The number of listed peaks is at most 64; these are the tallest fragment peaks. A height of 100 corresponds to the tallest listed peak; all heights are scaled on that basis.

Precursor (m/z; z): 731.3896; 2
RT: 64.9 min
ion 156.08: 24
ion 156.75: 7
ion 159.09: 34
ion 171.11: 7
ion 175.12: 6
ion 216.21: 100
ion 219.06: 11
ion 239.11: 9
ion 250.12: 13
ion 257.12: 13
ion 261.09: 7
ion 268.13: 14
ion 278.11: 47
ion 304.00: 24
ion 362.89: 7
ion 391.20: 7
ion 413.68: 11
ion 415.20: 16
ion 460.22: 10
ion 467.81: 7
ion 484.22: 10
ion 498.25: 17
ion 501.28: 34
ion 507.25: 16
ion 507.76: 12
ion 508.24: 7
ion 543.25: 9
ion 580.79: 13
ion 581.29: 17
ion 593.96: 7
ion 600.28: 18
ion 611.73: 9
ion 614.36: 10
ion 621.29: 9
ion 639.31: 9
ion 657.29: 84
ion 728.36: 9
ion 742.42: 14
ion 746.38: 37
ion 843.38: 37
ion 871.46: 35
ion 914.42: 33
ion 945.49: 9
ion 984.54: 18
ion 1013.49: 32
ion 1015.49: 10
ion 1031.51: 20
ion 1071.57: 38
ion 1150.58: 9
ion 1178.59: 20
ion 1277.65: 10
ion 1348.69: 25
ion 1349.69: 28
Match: YNISIEQLPQTR
ID confidence: very high
Other possibilities: none
Formula: C64H104N18O21
Mass error: +1.6 ppm
Bond coverage: 8 of 11
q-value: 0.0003
Protein match: Adhesion G protein-coupled receptor B1 isoform X1 (adgrb1a, A0A2R8PX08)
Taxon: Danio rerio
Precursor neutral mass: 1460.765 Da
Residues whose order the peaks leave open: Y1-N2, P9-T11
Peak identities:
  278.11 b2
  1071.57 y9
  871.46 y7
  501.28 y4
  984.54 y8
  742.42 y6
  250.12 a2
  614.36 y5
  460.22 b4-H2O
  391.20 b3
  261.09 b2-NH3
  175.12 y1

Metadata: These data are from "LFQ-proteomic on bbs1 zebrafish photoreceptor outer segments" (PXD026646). The sample originates from Danio rerio. The proteins underwent trypsin digestion. Measured on Q Exactive HF (HCD).